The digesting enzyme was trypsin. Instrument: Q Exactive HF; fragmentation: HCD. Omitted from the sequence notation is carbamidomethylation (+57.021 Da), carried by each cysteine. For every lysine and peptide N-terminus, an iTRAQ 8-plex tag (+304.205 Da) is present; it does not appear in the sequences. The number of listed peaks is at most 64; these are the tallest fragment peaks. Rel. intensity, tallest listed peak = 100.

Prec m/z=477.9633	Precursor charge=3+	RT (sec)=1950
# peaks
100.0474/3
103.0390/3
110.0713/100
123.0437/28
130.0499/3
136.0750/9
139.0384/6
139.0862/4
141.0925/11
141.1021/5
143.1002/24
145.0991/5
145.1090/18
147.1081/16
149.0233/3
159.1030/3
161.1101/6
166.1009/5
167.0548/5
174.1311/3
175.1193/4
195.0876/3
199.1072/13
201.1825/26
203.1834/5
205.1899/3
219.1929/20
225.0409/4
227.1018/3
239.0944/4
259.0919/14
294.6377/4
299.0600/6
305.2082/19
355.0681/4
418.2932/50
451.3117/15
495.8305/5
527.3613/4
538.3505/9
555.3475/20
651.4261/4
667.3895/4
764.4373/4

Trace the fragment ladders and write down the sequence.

The precursor m/z of 477.9633 at charge 3+ translates to a neutral mass of 1430.868 Da.

y ladder as read from the C-terminus, with water plus a proton (19.018) as the base:
y1 451.3117: +432.2939 = K(+304.21)
y2 538.3505: +87.0388 = S
y3 667.3895: +129.0390 = E
y4 764.4373: +97.0478 = P
From the last y ion to the whole peptide (MH+): 667.44 = an unassigned stretch

Starting from a proton (1.007), the b series reads from the N-terminus:
b1 418.2932: +417.2859 = L/I with the terminal +304.21
b2 555.3475: +137.0543 = H

The complement of y 764.4373 lies 113.10 from b 555.3475: L/I

The spectrum is assigned to IHIPESK, calculated mass 1430.871 Da. The steps do not tell L from I, so the letters chosen there are not shown by the ladders.

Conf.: very strong, 99%
Labelled peaks: y1 451.3117; y2 538.3505; y3 667.3895; y4 764.4373; b1 418.2932; b2 555.3475; a2 527.3613; internal PE-CO 199.1072; internal PE 227.1018; imm H 110.0713; tag ion 305.2082